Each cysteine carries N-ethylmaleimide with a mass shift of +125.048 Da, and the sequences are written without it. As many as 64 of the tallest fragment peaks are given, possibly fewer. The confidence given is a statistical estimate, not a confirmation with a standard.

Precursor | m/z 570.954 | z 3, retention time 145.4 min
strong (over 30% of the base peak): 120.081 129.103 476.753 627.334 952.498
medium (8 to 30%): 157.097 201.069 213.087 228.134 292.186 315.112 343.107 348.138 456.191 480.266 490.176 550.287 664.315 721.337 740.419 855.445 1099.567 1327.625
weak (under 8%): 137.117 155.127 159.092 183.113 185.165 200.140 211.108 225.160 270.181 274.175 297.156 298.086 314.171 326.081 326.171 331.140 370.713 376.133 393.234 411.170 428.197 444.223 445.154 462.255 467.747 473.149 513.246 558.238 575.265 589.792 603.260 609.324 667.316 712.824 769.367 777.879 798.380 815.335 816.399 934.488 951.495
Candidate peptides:
* GVLNCFPDIFSTHK[Label:13C(6)15N(2)] | 0.99
PTMs: a heavy SILAC label on K14
Elemental formula: C72[13C]6H115N17[15N]2O22S
Theoretical neutral mass: 1709.8327 Da
Explained intensity: 87%
Cleavages seen: 12 of 13
From protein: Sorting nexin (SH3PX1, Q9NCC3)
Species: Drosophila melanogaster
Observed mass: 1709.840 Da
Order not fixed by the main ion series: G1-V2
Explained peaks:
120.081,F immonium
129.103,a2
137.117,y1-H2O
155.127,y1
157.097,b2
200.140,int(LN-CO)
213.087,int(PD)
228.134,int(LN)
270.181,b3
274.175,y2-H2O
292.186,y2
314.171,y5++
315.112,int(NC-CO)
326.171,int(PDI)
343.107,int(NC)
348.138,int(CF-CO)
370.713,y6++
376.133,int(CF)
393.234,y3
456.191,int(LNC)
462.255,y4-H2O
467.747,y8-H2O++
476.753,y8++
480.266,y4
490.176,int(NCF)
550.287,y9++
603.260,int(LNCF)
609.324,y5-H2O
627.334,y5
664.315,y10++
712.824,y11-NH3++
721.337,y11++
740.419,y6
769.367,y12-NH3++
777.879,y12++
855.445,y7
934.488,y8-H2O
952.498,y8
1099.567,y9
1327.625,y10

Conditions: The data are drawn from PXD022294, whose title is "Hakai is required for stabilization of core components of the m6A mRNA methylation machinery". Source organism: Drosophila melanogaster. Recorded for this sample: strain: S2R+; material: cells; silac mix: Hakai knockdown (heavy) vs lacZ control knockdown (light), forward. Proteins were cut into peptides with trypsin. Recorded with HCD fragmentation (instrument: Q Exactive Plus).